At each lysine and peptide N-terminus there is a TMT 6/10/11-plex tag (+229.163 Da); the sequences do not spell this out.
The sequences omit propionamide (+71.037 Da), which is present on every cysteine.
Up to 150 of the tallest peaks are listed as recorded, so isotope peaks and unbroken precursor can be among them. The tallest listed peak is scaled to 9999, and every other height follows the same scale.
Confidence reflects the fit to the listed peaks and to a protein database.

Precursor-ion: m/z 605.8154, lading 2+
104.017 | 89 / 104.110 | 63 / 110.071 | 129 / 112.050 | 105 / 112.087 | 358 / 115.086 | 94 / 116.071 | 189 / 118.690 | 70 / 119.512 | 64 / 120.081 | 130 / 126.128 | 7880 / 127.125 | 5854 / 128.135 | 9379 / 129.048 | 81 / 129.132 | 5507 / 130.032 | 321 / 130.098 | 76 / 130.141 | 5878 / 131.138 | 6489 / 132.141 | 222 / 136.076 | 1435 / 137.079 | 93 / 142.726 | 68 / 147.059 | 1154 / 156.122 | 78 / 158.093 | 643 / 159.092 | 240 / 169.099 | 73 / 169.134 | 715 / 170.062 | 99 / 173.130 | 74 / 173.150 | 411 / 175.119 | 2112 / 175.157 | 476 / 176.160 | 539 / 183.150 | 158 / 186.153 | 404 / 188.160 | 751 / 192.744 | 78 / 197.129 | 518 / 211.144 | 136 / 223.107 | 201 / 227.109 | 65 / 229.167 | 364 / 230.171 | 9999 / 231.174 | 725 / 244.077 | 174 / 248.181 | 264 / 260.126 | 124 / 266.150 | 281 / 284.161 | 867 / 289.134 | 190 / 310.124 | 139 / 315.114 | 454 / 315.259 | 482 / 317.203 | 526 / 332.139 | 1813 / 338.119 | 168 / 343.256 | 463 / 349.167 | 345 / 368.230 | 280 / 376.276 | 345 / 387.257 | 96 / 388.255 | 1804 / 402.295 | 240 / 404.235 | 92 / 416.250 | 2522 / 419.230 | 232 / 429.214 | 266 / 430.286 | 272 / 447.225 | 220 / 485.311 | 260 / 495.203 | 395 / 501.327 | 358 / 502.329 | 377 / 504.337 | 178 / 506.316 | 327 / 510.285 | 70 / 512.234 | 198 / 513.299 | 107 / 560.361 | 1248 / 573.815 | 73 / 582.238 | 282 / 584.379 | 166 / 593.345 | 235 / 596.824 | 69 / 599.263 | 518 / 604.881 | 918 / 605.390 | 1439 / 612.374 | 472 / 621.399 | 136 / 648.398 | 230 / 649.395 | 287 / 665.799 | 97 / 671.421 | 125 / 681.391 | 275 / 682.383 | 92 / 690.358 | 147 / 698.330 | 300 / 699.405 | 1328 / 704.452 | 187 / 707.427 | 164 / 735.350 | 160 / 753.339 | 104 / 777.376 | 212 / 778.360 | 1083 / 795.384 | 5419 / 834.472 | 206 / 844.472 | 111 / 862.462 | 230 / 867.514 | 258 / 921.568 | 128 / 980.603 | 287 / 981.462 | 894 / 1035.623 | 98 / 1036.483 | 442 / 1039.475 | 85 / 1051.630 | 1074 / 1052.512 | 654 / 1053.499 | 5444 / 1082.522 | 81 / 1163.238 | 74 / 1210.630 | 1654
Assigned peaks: y1 at 175.119 | y2 at 349.167 | y3 at 512.234 | y4 at 599.263 | y5 at 698.330 | y6 at 795.384 | b1 at 416.250 | b2 at 513.299 | b3 at 612.374 | b4 at 699.405 | b5 at 862.462 | y1-NH3 at 158.093 | y2-NH3 at 332.139 | y3-NH3 at 495.203 | y4-NH3 at 582.238 | y6-H2O at 777.376 | y6-NH3 at 778.360 | b4-H2O at 681.391 | a1 at 388.255 | a2 at 485.311 | a3 at 584.379 | a5 at 834.472 | precursor at 1210.630 | PVS-H2O internal at 266.150 | PVS internal at 284.161 | PVSY internal at 447.225 | Imm-R-NH3 at 112.087 | Imm-Y at 136.076 | Imm-W at 159.092 | intact tag at 230.171 | reporter at 126.128 | reporter at 127.125 | reporter at 128.135 | reporter at 129.132 | reporter at 130.141 | reporter at 131.138 | reporter isotope at 132.141 | Imm-Y isotope at 137.079 | intact tag isotope at 231.174
Putative peptide: WPVSYCR (confidence 0.99)
Mods: only the fixed ones
Elemental formula: C53[13C]4H84N13[15N]O13S
Calculated mass: 1209.6168 Da
Error: -0.4 ppm
Cleavages seen: 6 of 6
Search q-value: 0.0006
Protein match: Saccharopine dehydrogenase-like oxidoreductase (Sccpdh, Q8R127)
Taxon: Mus musculus

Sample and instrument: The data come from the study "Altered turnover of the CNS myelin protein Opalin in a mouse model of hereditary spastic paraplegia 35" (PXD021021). The analysed material came from Mus musculus. Sample details: material: brain myelin; mixed conditions: wild type and FA2H knockout at 6, 13 and 17 months. Proteins were subjected to digestion with trypsin. MS used: LTQ Orbitrap Velos. Note that fragments of known charge are reported as if singly charged.